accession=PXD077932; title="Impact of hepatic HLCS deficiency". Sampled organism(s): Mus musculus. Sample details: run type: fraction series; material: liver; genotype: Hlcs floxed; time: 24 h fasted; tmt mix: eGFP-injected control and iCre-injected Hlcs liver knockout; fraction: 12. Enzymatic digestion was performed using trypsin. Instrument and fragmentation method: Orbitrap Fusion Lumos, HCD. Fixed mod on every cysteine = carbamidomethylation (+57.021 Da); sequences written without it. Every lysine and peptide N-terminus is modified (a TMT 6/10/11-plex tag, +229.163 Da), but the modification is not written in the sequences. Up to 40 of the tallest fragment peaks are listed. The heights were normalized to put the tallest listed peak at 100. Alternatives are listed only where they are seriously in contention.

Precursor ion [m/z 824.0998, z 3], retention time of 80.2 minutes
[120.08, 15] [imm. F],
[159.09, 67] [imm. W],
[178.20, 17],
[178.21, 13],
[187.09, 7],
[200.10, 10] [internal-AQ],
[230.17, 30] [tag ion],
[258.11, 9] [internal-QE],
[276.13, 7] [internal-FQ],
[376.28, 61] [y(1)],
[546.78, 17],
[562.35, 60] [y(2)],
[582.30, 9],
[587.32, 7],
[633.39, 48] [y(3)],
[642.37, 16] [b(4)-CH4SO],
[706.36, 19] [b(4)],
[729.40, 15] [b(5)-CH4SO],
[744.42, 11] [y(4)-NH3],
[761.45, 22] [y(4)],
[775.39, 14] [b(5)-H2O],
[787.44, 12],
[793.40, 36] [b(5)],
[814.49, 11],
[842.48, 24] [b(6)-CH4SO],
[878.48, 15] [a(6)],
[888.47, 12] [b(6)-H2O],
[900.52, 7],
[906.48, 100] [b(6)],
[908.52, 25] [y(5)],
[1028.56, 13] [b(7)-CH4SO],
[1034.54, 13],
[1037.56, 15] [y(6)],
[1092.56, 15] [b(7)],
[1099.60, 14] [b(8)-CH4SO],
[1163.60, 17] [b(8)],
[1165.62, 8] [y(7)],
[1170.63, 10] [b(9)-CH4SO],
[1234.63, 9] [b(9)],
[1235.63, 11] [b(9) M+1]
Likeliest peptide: TM(+15.99)LDSLWAAAQEFQAWK
Confidence: near certain
Lower-ranked matches: none
PTMs: oxidation on M2
Elemental formula: C108[13C]8H174N24[15N]2O31S
Calculated monoisotopic mass: 2469.2768 Da
Precursor mass error: +0.3 ppm
Matched intensity: 87%
Bond coverage: 13 of 16
From protein: Triokinase/FMN cyclase (Tkfc, Q8VC30)
Location: 494-510
Precursor neutral mass: 2469.278 Da
Residues whose order the peaks leave open: T1-D4